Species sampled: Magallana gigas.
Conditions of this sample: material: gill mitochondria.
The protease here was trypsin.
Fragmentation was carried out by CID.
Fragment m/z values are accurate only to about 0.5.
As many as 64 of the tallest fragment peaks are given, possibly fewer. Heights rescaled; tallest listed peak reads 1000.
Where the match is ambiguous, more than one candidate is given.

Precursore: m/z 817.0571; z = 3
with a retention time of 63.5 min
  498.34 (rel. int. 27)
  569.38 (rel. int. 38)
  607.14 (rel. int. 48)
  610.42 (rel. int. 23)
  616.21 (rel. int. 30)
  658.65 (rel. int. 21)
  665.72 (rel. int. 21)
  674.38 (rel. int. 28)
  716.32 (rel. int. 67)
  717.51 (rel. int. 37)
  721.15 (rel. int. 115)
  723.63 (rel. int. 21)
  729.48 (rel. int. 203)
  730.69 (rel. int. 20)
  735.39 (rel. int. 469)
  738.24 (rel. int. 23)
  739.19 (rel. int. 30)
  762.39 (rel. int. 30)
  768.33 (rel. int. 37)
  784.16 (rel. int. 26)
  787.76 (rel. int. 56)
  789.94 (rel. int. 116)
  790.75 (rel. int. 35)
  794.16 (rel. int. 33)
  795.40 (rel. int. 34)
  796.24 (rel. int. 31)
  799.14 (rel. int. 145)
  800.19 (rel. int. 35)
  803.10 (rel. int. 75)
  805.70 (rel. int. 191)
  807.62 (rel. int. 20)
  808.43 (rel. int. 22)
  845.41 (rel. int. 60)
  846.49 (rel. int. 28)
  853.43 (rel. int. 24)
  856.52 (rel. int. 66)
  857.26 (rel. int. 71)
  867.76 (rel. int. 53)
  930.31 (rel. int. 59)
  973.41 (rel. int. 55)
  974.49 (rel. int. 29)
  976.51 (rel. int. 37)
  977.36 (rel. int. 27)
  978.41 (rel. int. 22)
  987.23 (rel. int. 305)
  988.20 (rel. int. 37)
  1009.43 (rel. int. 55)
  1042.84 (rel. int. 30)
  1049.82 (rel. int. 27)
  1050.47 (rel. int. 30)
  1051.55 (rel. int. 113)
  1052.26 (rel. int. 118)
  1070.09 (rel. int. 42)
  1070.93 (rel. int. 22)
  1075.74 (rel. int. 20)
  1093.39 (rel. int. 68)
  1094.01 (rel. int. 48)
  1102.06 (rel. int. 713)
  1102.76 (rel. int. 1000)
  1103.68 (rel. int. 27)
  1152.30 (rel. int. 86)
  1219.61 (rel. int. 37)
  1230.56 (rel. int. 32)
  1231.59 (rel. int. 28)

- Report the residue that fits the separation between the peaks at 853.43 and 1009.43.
  A difference of 156.00 is observed; it matches arginine (R), residue mass 156.10.

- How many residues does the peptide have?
  Its length is 20 residues.

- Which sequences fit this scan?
  * FVTENM(ox)DRPIQEQEFAFGFK (confidence 0.99)

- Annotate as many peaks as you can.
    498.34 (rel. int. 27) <y_4>
  569.38 (rel. int. 38) <unassigned>
  607.14 (rel. int. 48) <unassigned>
  610.42 (rel. int. 23) <unassigned>
  616.21 (rel. int. 30) <unassigned>
  658.65 (rel. int. 21) <unassigned>
  665.72 (rel. int. 21) <unassigned>
  674.38 (rel. int. 28) <b_11++>
  716.32 (rel. int. 67) <y_6>
  717.51 (rel. int. 37) <y_6 isotope>
  721.15 (rel. int. 115) <y_12++>
  723.63 (rel. int. 21) <unassigned>
  729.48 (rel. int. 203) <unassigned>
  730.69 (rel. int. 20) <unassigned>
  735.39 (rel. int. 469) <y_18+++>
  738.24 (rel. int. 23) <b_6>
  739.19 (rel. int. 30) <unassigned>
  762.39 (rel. int. 30) <unassigned>
  768.33 (rel. int. 37) <unassigned>
  784.16 (rel. int. 26) <unassigned>
  787.76 (rel. int. 56) <unassigned>
  789.94 (rel. int. 116) <y_13-H2O++>
  790.75 (rel. int. 35) <unassigned>
  794.16 (rel. int. 33) <unassigned>
  795.40 (rel. int. 34) <unassigned>
  796.24 (rel. int. 31) <unassigned>
  799.14 (rel. int. 145) <y_13++>
  800.19 (rel. int. 35) <unassigned>
  803.10 (rel. int. 75) <unassigned>
  805.70 (rel. int. 191) <unassigned>
  807.62 (rel. int. 20) <unassigned>
  808.43 (rel. int. 22) <unassigned>
  845.41 (rel. int. 60) <y_7>
  846.49 (rel. int. 28) <y_7 isotope>
  853.43 (rel. int. 24) <b_7>
  856.52 (rel. int. 66) <y_14++>
  857.26 (rel. int. 71) <unassigned>
  867.76 (rel. int. 53) <unassigned>
  930.31 (rel. int. 59) <unassigned>
  973.41 (rel. int. 55) <y_8>
  974.49 (rel. int. 29) <y_8 isotope>
  976.51 (rel. int. 37) <b_16++>
  977.36 (rel. int. 27) <unassigned>
  978.41 (rel. int. 22) <unassigned>
  987.23 (rel. int. 305) <y_16++>
  988.20 (rel. int. 37) <unassigned>
  1009.43 (rel. int. 55) <b_8>
  1042.84 (rel. int. 30) <unassigned>
  1049.82 (rel. int. 27) <unassigned>
  1050.47 (rel. int. 30) <unassigned>
  1051.55 (rel. int. 113) <y_17++>
  1052.26 (rel. int. 118) <unassigned>
  1070.09 (rel. int. 42) <unassigned>
  1070.93 (rel. int. 22) <unassigned>
  1075.74 (rel. int. 20) <unassigned>
  1093.39 (rel. int. 68) <unassigned>
  1094.01 (rel. int. 48) <unassigned>
  1102.06 (rel. int. 713) <y_18++>
  1102.76 (rel. int. 1000) <unassigned>
  1103.68 (rel. int. 27) <unassigned>
  1152.30 (rel. int. 86) <b_19++>
  1219.61 (rel. int. 37) <b_10>
  1230.56 (rel. int. 32) <y_10>
  1231.59 (rel. int. 28) <y_10 isotope>

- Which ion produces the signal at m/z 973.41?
  The peak at m/z 973.41 is the ion y_8, which here means the last 8 residues (QEFAFGFK), charge 1+.

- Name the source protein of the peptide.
  EF-hand domain-containing protein (A0A8W8IHX0), residues 144 to 163; number of other genes with the same peptide: 3.

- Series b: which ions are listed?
  b6, b7, b8, b10, b11, b16 and b19.

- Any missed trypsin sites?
  Zero.